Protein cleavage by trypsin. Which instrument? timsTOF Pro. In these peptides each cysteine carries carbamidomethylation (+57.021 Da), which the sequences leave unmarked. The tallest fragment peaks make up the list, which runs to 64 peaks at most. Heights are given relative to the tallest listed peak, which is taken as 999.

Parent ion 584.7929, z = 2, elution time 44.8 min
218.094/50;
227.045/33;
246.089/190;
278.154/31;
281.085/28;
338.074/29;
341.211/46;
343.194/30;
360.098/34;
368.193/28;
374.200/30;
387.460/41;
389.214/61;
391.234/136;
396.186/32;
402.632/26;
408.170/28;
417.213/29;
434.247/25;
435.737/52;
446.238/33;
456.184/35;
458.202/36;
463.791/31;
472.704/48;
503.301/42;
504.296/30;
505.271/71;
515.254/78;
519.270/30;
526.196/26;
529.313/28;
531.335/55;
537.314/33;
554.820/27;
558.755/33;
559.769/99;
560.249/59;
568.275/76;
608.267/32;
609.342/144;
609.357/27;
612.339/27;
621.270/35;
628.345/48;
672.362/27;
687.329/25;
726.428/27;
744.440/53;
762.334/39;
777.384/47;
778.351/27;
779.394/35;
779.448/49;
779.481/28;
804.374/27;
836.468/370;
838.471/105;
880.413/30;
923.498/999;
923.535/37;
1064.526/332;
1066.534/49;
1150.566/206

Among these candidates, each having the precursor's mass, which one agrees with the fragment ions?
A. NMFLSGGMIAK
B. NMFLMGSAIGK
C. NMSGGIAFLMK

The peptide is NMSGGIAFLMK (C).

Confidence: secure, 99%
Peak assignments: {"a2": 218.094, "b2": 246.089, "y2": 278.154, "y3": 391.234, "b6": 560.249, "y5": 609.342, "b8": 778.351, "y7": 779.448, "y8": 836.468, "y9": 923.498}